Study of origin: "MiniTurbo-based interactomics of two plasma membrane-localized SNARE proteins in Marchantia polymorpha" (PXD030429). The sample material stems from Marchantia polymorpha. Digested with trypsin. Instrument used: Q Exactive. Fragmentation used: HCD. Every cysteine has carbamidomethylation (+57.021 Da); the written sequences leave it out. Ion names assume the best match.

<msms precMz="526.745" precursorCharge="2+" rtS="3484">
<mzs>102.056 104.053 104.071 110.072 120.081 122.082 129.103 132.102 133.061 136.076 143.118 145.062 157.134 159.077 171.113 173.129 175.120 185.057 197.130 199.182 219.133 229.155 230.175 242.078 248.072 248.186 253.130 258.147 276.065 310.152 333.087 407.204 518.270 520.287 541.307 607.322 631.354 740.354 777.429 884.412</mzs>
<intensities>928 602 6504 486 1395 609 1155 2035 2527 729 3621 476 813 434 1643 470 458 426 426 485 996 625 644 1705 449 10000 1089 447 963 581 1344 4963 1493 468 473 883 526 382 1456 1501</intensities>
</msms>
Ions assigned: y2 (253.13); y3 (310.15); y4 (407.20); y5 (520.29); y6 (607.32); y8 (777.43); b2 (276.07); b3 (333.09); a2 (248.07); int GLS (258.15); H immonium (110.07)
Candidate: DCGLSLPGPH (confident, 99%)
Modified residues: only the fixed ones; Theoretical neutral mass: 1051.4757 Da; Matched intensity: 23%; Backbone bonds with an ion: 7 of 9; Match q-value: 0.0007; Neutral mass: 1051.475 Da; Termini: one end was not made by the enzyme; Order not fixed by the main ion series: D1-C2, P9-H10